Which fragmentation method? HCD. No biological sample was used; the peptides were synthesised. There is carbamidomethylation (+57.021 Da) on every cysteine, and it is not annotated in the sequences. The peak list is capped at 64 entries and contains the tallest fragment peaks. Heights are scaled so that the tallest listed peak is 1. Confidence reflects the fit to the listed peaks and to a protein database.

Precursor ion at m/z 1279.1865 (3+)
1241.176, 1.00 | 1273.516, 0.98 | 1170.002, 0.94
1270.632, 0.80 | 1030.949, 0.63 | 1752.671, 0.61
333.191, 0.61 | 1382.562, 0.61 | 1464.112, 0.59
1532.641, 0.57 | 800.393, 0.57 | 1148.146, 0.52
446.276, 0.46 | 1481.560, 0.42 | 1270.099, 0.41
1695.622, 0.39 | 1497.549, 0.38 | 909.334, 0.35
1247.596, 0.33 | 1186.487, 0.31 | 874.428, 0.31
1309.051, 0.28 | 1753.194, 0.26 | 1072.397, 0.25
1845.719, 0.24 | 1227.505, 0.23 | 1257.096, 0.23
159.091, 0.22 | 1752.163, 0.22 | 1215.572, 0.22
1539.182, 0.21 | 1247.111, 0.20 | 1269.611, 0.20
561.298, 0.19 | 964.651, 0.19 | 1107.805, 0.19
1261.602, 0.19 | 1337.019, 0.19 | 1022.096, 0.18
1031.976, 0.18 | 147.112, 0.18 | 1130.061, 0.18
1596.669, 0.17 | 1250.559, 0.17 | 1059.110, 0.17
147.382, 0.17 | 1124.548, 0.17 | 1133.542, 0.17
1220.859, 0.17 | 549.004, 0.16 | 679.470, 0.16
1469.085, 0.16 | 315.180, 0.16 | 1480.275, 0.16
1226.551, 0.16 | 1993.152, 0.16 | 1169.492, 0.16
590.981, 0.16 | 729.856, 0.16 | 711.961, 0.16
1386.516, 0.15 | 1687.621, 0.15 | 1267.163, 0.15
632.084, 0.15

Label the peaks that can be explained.
147.112,y1
159.091,immonium W
315.180,y2-H2O
333.191,y2
446.276,y3
561.298,y4
800.393,y13^2
874.428,y7
909.334,b7
1030.949,y17^2
1072.397,b8
1133.542,y10
1148.146,y27^3
1170.002,y19^2
1186.487,y28^3
1227.505,y20^2
1273.516,precursor-NH3^3
1309.051,y21^2
1382.562,y22^2
1386.516,b21-H2O^2
1464.112,y23^2
1481.560,b23^2
1497.549,b11
1532.641,y24^2
1596.669,y25^2
1695.622,b27^2
1752.163,b28^2
1752.671,b28^2 isotope

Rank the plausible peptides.
#1 DYDSYQHYFYDYDCGEDFYRSTAPSEDIWK - 99%